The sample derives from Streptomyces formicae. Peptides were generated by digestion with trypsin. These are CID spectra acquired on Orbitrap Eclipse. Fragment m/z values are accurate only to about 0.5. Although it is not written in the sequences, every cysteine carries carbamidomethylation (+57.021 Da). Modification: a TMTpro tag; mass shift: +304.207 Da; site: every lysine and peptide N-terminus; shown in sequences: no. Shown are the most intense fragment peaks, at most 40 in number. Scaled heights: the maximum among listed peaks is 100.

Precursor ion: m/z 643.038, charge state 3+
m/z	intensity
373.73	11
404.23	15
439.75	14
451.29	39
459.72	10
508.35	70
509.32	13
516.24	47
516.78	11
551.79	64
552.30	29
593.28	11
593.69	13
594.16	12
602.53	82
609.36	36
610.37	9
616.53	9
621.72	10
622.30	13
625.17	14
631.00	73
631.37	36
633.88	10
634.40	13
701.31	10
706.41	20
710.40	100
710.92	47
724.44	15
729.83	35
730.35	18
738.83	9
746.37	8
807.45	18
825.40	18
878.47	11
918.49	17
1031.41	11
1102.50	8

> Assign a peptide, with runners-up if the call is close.
QTLVGDLATDTGK
Probability: 99%

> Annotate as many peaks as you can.
b11^2 at 710.40, b9^2 at 602.53, y2 at 508.35, b8^2 at 551.79, y1 at 451.29, y3 at 609.36, b12-H2O^2 at 729.83, y4-H2O at 706.41, y5 at 825.40, y5-H2O at 807.45, b6 at 918.49, y4 at 724.44, y6-H2O^2 at 439.75, y2 iso1 at 509.32, b7^2 at 516.78, b4^2 at 373.73, b9-H2O^2 at 593.28, y6-H2O at 878.47, b6^2 at 459.72, y3 iso1 at 610.37, b12^2 at 738.83, b4 at 746.37, b8 at 1102.50

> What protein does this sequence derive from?
ABC transport protein BldKB (KY5_5222c, A0A291QEL2), residues 116 to 128.